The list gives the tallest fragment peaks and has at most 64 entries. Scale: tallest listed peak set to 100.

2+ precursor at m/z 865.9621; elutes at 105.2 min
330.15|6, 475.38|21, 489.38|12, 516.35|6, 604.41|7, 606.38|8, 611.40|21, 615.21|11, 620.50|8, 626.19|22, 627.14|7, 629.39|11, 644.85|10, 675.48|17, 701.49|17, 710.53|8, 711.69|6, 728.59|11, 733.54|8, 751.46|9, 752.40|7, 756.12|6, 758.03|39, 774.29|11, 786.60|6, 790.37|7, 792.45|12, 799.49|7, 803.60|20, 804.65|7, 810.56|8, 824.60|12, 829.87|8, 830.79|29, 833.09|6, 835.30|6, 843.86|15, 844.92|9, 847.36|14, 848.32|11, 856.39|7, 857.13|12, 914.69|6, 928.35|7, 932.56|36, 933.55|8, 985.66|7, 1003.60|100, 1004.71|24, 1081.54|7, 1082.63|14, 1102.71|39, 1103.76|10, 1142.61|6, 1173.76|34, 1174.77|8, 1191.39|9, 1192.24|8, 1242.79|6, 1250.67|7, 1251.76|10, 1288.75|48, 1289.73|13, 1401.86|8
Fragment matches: y4 (489.38), y5 (604.41), y6 (675.48), y7 (803.60), y8 (932.56), y9 (1003.60), y10 (1102.71), y11 (1173.76), y12 (1288.75), y12++ (644.85), y13 (1401.86), y13++ (701.49), y14++ (758.03), b3 (330.15), b6 (629.39), b7 (728.59), b8 (799.49), b12 (1242.79), y7-NH3 (786.60), y8-H2O (914.69), y9-H2O (985.66), b6-H2O (611.40), b7-H2O (710.53), precursor-H2O++ (857.13), y7 isotope (804.65), y8 isotope (933.55), y9 isotope (1004.71), y10 isotope (1103.76), y11 isotope (1174.77), y12 isotope (1289.73)
Candidate: TDLIN(deam)AVAEQADLTKK (confidence 0.98)
Modified residues: deamidation on N5 | Formula: C74H127N19O28 | Precursor error: -0.1 ppm | Backbone bonds with an ion: 11 of 15 | Source protein: DNA-binding protein HU (hup, Q99U17) | Position in protein: 4-19 | Protein's organism: Staphylococcus aureus | Measured neutral mass: 1729.910 Da | Residues the ladder does not order: T1-D2, L13-K16

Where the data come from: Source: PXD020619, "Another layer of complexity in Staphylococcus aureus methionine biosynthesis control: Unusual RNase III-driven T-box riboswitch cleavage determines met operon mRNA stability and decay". Material from Staphylococcus aureus subsp. aureus str. Newman was analysed. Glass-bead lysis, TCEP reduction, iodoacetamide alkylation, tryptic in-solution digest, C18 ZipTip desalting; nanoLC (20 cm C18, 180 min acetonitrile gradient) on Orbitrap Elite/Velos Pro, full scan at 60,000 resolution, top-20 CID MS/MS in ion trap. Digestion enzyme: trypsin. Fragmentation technique: CID. Fragment masses are of low resolution, good to about 0.5 m/z.